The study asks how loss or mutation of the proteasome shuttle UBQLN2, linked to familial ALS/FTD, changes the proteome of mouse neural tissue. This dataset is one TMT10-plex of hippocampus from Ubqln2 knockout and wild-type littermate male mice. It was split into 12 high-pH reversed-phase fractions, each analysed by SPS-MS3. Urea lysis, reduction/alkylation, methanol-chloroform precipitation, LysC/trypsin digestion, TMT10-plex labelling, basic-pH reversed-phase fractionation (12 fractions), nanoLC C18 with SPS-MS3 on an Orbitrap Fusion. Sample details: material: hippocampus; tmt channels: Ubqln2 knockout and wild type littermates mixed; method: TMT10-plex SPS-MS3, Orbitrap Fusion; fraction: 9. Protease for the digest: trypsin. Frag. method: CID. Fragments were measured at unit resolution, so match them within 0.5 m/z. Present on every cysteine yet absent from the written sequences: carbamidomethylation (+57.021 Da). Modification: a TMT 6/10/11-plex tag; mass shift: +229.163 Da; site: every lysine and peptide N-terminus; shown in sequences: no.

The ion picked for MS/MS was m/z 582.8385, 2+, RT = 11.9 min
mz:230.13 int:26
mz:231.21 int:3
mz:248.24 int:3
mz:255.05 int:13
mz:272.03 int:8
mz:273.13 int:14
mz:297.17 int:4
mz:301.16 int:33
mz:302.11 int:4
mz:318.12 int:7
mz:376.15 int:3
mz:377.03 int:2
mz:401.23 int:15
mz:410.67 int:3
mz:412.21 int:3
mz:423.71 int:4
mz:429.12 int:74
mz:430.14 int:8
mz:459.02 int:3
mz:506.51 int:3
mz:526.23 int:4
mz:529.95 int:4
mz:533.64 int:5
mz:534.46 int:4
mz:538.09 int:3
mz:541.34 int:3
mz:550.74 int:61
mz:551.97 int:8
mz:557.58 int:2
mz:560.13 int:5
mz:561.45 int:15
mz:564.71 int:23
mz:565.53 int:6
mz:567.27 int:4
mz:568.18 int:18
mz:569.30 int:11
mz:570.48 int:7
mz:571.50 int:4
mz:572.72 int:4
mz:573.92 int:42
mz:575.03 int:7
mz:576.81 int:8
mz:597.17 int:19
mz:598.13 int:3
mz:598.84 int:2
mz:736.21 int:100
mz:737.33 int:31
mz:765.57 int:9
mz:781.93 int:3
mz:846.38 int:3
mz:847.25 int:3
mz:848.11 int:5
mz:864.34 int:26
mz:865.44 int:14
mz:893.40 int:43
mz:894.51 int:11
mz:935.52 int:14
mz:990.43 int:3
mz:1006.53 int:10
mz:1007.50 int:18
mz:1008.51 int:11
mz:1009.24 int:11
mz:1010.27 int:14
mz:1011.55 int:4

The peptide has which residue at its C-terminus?
Arginine (R)

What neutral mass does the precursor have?
With 1.00728 as the proton mass, (m/z − 1.00728) × 2 = 1163.662 Da.

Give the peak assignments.
y2 272.03 | y5 568.18 | y7 736.21 | y8 864.34 | b1 301.16 | b2 429.12 | b3 526.23 | b4 597.17 | b7 893.40 | b8 990.43 | y2-NH3 255.05 | y8-H2O 846.38 | y8-NH3 847.25 | b2-NH3 412.21 | a1 273.13 | a2 401.23 | parent-H2O++ 573.92 | b2 13C 430.14 | b4 13C 598.13 | y7 13C 737.33 | y8 13C 865.44 | b7 13C 894.51

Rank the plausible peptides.
AQPAPAQPR
Reliability: near certain, 99%

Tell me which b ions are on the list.
b1, b2, b3, b4, b7 and b8.

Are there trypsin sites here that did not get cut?
No missed sites.

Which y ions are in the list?
y2, y5, y7 and y8.

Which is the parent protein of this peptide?
Egl nine homolog 1 (Egln1, Q91YE3, Mus musculus), residues 66 to 74.